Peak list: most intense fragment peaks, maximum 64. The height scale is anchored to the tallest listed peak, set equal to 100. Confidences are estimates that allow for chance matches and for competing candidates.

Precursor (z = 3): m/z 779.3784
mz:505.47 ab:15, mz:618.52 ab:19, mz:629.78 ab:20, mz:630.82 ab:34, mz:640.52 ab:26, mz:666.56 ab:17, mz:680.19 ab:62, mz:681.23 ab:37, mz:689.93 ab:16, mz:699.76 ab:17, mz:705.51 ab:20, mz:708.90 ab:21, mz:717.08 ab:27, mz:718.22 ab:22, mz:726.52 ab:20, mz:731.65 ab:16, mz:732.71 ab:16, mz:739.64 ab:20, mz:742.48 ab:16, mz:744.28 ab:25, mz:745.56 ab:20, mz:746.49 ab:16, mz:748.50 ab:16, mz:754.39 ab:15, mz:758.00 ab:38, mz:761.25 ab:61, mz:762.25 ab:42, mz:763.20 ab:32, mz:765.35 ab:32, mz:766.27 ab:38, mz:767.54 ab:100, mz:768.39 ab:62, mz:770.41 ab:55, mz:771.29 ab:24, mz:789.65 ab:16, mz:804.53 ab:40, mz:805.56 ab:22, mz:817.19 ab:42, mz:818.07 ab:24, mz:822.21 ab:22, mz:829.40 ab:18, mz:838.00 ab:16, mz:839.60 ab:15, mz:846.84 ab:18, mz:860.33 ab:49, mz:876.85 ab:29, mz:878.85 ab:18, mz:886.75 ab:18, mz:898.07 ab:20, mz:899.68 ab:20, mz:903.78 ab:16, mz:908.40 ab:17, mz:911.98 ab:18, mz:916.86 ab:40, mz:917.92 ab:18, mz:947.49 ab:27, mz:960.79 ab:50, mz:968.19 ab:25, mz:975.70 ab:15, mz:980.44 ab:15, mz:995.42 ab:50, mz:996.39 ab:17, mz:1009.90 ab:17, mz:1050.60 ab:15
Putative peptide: VATESNMAAETATVGVWIDAGSR
Reliability: highly likely, 90%
Competing matches: nothing close
Modifications: none | Elemental formula: C98H158N28O36S | Explained intensity: 19% | Bond coverage: 6 of 22 | Measured neutral mass: 2335.113 Da
Assignments:
mz:505.47 ab:15 "y5", mz:618.52 ab:19 "y6", mz:629.78 ab:20 "?", mz:630.82 ab:34 "?", mz:640.52 ab:26 "?", mz:666.56 ab:17 "?", mz:680.19 ab:62 "b14-H2O^2", mz:681.23 ab:37 "?", mz:689.93 ab:16 "?", mz:699.76 ab:17 "?", mz:705.51 ab:20 "?", mz:708.90 ab:21 "?", mz:717.08 ab:27 "?", mz:718.22 ab:22 "?", mz:726.52 ab:20 "?", mz:731.65 ab:16 "y14^2", mz:732.71 ab:16 "?", mz:739.64 ab:20 "?", mz:742.48 ab:16 "?", mz:744.28 ab:25 "?", mz:745.56 ab:20 "?", mz:746.49 ab:16 "?", mz:748.50 ab:16 "?", mz:754.39 ab:15 "?", mz:758.00 ab:38 "?", mz:761.25 ab:61 "?", mz:762.25 ab:42 "?", mz:763.20 ab:32 "?", mz:765.35 ab:32 "?", mz:766.27 ab:38 "?", mz:767.54 ab:100 "?", mz:768.39 ab:62 "?", mz:770.41 ab:55 "?", mz:771.29 ab:24 "?", mz:789.65 ab:16 "?", mz:804.53 ab:40 "y7 or b8", mz:805.56 ab:22 "?", mz:817.19 ab:42 "?", mz:818.07 ab:24 "?", mz:822.21 ab:22 "?", mz:829.40 ab:18 "?", mz:838.00 ab:16 "?", mz:839.60 ab:15 "?", mz:846.84 ab:18 "?", mz:860.33 ab:49 "b17^2", mz:876.85 ab:29 "?", mz:878.85 ab:18 "?", mz:886.75 ab:18 "?", mz:898.07 ab:20 "?", mz:899.68 ab:20 "?", mz:903.78 ab:16 "y8", mz:908.40 ab:17 "?", mz:911.98 ab:18 "?", mz:916.86 ab:40 "b18^2", mz:917.92 ab:18 "?", mz:947.49 ab:27 "?", mz:960.79 ab:50 "y9", mz:968.19 ab:25 "?", mz:975.70 ab:15 "?", mz:980.44 ab:15 "?", mz:995.42 ab:50 "?", mz:996.39 ab:17 "?", mz:1009.90 ab:17 "b20^2", mz:1050.60 ab:15 "?"

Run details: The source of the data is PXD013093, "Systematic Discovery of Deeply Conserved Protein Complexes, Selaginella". The origin of the sample is Selaginella moellendorffii. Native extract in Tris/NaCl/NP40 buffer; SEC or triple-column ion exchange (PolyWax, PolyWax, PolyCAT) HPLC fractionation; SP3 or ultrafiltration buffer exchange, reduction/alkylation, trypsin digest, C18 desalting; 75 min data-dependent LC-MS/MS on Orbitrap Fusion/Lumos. Proteolysis was carried out with trypsin. Spectra from Orbitrap Fusion Lumos. Expect fragment mass errors of up to 0.5 m/z.